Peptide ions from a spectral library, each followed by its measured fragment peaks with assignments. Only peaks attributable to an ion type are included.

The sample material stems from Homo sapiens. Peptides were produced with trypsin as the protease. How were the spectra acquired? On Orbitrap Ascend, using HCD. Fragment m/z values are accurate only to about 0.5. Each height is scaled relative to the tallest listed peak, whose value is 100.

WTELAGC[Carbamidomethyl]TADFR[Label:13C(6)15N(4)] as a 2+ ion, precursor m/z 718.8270
185.1 23 y1+
260.1 10 a2+
270.1 14 b2-H2O+
288.1 10 b2+
332.1 60 y2+
399.1 24 b3-H2O+
417.1 13 b3+
447.2 6 y3+
518.3 7 y4+
619.4 13 y5+
779.4 11 y6+
836.4 100 y7+
907.4 93 y8+
1020.5 41 y9+
1149.6 59 y10+
1250.6 31 y11+
ID confidence: 0.99

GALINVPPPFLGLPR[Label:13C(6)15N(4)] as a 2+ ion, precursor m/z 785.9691
185.2 4 y1+
242.1 8 b3+
282.1 3 y2+
327.2 3 a4+
355.2 3 b4+
453.7 6 y8++
502.3 8 y9++
551.4 8 b6-NH3+
568.4 7 b6+
809.5 4 y7+
906.6 10 y8+
1003.6 100 y9+
1004.4 7 y9+ M+1
1216.7 16 y11+
ID confidence: 0.99

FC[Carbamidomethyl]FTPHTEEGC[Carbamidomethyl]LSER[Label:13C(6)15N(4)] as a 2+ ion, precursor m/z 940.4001
185.0 13 y1+
308.0 34 b2+
455.1 16 b3+
614.2 33 y10++
653.8 20 y11-H2O++
662.8 45 y11++
731.3 18 y6+
786.8 28 y13++
860.4 16 y7+
931.5 35 parent-H2O++
989.4 18 y8+
1090.4 49 y9+
1227.4 18 y10+
1324.6 100 y11+
1325.6 15 y11+ M+1
ID confidence: 0.99

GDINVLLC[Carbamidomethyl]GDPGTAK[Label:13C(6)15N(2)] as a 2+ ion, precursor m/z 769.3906
155.0 7 b2-H2O+
226.1 8 y2+
327.2 15 y3+ or y7++
400.1 11 b4+
463.3 11 y5-H2O+
481.3 100 y5+
499.3 24 b5+
612.4 12 b6+
653.4 16 y7+
813.4 31 y8+
926.5 50 y9+
1039.6 54 y10+
ID confidence: 0.99

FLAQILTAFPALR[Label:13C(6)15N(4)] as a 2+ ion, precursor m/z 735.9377
185.1 14 y1+
233.2 33 a2+
261.1 26 b2+
332.1 13 b3+
448.2 8 y4-H2O+
460.2 11 b4+
466.3 22 y4+
545.2 9 a5+
556.3 7 b5-NH3+
573.3 9 b5+
613.4 28 y5+
684.4 33 y6+
785.6 80 y7+
840.4 6 b8-H2O+
880.5 9 y8-H2O+
898.6 100 y8+
899.5 5 y8+ M+1
1011.6 48 y9+
1139.6 17 y10+
1210.7 21 y11+
ID confidence: 0.99